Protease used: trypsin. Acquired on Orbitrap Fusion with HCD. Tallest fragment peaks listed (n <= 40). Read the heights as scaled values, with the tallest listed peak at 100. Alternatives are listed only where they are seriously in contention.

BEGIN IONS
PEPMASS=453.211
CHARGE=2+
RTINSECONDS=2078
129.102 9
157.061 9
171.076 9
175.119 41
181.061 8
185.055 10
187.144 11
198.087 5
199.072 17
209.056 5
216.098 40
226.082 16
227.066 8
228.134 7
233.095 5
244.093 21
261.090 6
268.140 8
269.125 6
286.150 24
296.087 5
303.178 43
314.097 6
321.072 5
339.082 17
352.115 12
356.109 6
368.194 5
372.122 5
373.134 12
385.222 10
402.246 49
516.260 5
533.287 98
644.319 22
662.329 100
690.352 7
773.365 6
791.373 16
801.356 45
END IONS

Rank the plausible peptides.
#1 NEEMVQR (0.99)

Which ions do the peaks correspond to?
y1 +R = 175.119 | y2 +Q = 303.178 | y3 +V = 402.246 | y4 +M = 533.287 | y5 +E = 662.329 | y6 +E = 791.373 | b2 +NE = 244.093 | b3 +E = 373.134 | y2-NH3 = 286.150 | y3-NH3 = 385.222 | y4-NH3 = 516.260 | y5-H2O = 644.319 | y6-H2O = 773.365 | b2-H2O = 226.082 | b2-NH3 = 227.066 | b3-NH3 = 356.109 | a2 = 216.098 | internal VQ = 228.134 | internal EM-CO = 233.095 | internal EM = 261.090

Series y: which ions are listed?
y1, y2, y3, y4, y5 and y6.

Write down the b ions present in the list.
b2 and b3.

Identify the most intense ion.
The identity of the m/z 662.329 peak is y5: the last 5 residues (EMVQR), charge 1+.

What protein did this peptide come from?
Protein MMS22-like (MMS22L, Q6ZRQ5), residues 611 to 617.